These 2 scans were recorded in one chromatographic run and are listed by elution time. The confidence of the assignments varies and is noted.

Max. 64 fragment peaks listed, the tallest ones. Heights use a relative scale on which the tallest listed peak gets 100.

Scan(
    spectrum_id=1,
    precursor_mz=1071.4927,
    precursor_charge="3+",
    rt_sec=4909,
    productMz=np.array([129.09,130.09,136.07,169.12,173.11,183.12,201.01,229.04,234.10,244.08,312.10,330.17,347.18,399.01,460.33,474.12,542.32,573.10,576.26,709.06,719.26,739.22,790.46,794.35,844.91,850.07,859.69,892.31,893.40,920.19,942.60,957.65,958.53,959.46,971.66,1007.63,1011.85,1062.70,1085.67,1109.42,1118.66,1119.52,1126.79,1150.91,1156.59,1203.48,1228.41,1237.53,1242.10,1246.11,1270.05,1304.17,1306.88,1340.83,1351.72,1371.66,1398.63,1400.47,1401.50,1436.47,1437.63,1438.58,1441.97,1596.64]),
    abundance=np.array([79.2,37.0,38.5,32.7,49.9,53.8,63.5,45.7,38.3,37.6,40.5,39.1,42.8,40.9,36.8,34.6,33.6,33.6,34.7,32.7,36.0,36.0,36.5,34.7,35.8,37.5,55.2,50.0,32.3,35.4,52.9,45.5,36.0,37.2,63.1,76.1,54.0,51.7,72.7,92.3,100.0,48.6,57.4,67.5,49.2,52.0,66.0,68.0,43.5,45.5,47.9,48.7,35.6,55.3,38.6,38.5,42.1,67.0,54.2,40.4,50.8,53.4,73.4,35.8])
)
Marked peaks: none made
Candidates, best first: unknown

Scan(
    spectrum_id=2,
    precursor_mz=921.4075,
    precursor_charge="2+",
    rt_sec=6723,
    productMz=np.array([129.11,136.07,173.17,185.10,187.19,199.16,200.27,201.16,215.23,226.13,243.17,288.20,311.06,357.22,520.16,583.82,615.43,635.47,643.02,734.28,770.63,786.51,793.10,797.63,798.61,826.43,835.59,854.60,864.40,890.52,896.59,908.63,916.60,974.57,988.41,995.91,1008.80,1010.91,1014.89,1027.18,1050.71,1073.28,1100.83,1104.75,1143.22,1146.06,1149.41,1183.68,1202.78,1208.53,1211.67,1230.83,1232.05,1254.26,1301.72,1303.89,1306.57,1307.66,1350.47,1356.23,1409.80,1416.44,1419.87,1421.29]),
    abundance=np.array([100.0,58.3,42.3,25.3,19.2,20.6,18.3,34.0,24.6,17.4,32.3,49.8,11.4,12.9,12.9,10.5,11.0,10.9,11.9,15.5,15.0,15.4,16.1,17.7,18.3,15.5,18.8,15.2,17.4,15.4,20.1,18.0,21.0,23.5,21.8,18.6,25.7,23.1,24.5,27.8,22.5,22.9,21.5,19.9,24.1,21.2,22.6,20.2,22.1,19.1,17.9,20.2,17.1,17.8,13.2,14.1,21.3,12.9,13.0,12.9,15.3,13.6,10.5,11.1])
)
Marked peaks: none made
Candidates, best first: no reliable match

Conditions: The proteins were cleaved with trypsin. Data were collected with HCD fragmentation on Orbitrap Fusion. MS2 resolution: low (0.5 m/z tolerance).